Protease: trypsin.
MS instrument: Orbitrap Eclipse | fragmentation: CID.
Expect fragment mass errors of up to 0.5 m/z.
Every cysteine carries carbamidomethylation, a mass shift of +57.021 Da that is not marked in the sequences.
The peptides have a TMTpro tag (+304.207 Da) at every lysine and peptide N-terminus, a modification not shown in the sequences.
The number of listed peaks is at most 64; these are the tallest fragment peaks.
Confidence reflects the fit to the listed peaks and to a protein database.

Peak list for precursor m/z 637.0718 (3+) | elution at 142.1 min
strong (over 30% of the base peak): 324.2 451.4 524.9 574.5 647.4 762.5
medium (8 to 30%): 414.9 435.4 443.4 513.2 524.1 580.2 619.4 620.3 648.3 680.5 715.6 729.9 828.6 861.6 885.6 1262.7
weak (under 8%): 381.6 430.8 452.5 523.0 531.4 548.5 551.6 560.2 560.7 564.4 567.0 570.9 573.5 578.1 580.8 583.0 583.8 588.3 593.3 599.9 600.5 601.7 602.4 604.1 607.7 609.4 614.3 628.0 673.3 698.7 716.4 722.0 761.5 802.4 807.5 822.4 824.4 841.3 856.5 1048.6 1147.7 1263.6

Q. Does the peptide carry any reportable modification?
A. None.

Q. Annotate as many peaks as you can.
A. 324.2 -> y3++ | 414.9 -> b5++ | 443.4 -> b6++ | 451.4 -> y1 | 452.5 -> y1 isotope | 513.2 -> y6++ | 524.9 -> b7++ | 531.4 -> b2 | 574.5 -> a3 or b8++ | 602.4 -> b3 | 647.4 -> y3 | 648.3 -> y3 isotope | 680.5 -> b10++ | 715.6 -> b4 | 716.4 -> b4 isotope | 729.9 -> b11++ | 762.5 -> y4 | 828.6 -> b5 | 861.6 -> y5 | 885.6 -> b6 | 1048.6 -> b7 | 1147.7 -> b8 | 1262.7 -> b9 | 1263.6 -> b9 isotope

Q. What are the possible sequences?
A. ILALIGYVDPVK (near certain)

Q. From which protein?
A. Calcium-independent phospholipase A2-gamma (Pnpla8, Q8K1N1), residues 421 to 432.

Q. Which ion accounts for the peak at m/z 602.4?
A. You are looking at b3 at m/z 602.4, which corresponds to the first 3 residues (ILA), charge 1+.

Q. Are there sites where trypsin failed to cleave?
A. Zero missed sites.

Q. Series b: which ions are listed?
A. b2, b3, b4, b5, b6, b7, b8, b9, b10 and b11.